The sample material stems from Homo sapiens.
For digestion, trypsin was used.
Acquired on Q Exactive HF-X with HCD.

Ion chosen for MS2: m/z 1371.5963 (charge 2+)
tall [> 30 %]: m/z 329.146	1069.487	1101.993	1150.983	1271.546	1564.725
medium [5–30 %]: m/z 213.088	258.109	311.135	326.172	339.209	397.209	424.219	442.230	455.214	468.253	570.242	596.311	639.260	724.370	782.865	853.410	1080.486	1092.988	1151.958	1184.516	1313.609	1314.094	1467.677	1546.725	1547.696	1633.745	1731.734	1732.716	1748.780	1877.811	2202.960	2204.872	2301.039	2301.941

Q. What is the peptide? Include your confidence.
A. QEAIPDLEDS(+79.97)PPVSDSEEQQESAR(+6.02) (99%)

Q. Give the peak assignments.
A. 339.209 = y3 | 468.253 = y4 | 596.311 = y5 | 724.370 = y6 | 853.410 = y7 | 1069.487 = y9 | 1184.516 = y10 | 1271.546 = y11 | 1467.677 = y13 | 1564.725 = y14 | 782.865 = y14 2+ | 1731.734 = y15 | 1150.983 = y20 2+ | 258.109 = b2 | 329.146 = b3 | 442.230 = b4 | 1546.725 = y14-H2O | 1547.696 = y14-NH3 | 1633.745 = y15-H3PO4 | 1748.780 = y16-H3PO4 | 1877.811 = y17-H3PO4 | 2202.960 = y20-H3PO4 | 1101.993 = y20-H3PO4 2+ | 311.135 = b3-H2O | 424.219 = b4-H2O | 1080.486 = b10-H3PO4 | 213.088 = PD internal | 326.172 = IPD internal | 397.209 = AIPD internal | 455.214 = PDLE internal | 570.242 = PDLED internal

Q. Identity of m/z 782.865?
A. m/z 782.865 is identified as y14 2+, representing the last 14 residues (PPVSDSEEQQESAR), charge 2+.

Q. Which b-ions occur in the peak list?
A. b2, b3 and b4.